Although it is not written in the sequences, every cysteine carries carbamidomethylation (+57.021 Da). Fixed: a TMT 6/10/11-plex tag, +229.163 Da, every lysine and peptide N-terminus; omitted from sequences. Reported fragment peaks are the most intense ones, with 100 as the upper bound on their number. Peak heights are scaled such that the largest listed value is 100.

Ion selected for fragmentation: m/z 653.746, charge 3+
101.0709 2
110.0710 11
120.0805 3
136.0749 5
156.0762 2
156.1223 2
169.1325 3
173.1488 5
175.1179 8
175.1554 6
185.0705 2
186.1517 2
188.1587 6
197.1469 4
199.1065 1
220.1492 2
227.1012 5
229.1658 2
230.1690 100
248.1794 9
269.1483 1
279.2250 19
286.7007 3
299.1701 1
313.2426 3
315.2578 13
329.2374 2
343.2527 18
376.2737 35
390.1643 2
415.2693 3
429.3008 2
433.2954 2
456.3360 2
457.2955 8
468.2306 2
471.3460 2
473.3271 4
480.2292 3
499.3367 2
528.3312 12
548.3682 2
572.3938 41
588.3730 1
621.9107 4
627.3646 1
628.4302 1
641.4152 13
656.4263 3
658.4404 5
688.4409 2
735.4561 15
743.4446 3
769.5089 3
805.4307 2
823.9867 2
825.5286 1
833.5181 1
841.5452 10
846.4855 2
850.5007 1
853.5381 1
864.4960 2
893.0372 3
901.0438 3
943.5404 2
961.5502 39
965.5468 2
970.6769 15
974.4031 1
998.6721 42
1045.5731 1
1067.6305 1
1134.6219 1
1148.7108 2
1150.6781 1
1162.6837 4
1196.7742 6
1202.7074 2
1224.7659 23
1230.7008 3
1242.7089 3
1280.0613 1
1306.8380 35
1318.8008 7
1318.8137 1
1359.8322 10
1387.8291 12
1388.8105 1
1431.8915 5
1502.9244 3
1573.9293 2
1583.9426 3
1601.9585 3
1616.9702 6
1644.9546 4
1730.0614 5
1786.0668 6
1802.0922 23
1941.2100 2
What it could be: {"INALKPEYPVK": 0.99}
Mods: only the fixed ones | Chemical formula: C84[13C]12H158N17[15N]3O22 | Species: Nematostella vectensis | Observed mass: 1958.216 Da | Peptide ends: one end was not made by the enzyme | Order not fixed by the main ion series: P9-V10
Annotation: 376.2737 y1, 572.3938 y3, 286.7007 y3++, 735.4561 y4, 864.4960 y5, 961.5502 y6, 1318.8137 y7, 1431.8915 y8, 1502.9244 y9, 1616.9702 y10, 343.2527 b1, 457.2955 b2, 528.3312 b3, 641.4152 b4, 998.6721 b5, 548.3682 b6++, 1224.7659 b7, 1387.8291 b8, 1583.9426 b10, 846.4855 y5-H2O, 943.5404 y6-H2O, 315.2578 a1, 429.3008 a2, 970.6769 a5, 1196.7742 a7, 1359.8322 a8, 199.1065 int. PE-CO, 227.1012 int. PE, 299.1701 int. NAL, 390.1643 int. PEY, 471.3460 int. LK, 656.4263 int. NALK, 136.0749 Y immonium, 230.1690 whole tag

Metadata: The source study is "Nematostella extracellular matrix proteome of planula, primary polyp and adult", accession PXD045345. organism=Nematostella vectensis. Sample details: material: decellularized mesoglea (extracellular matrix). Enzymatic digestion was performed using trypsin. Spectra from Q Exactive.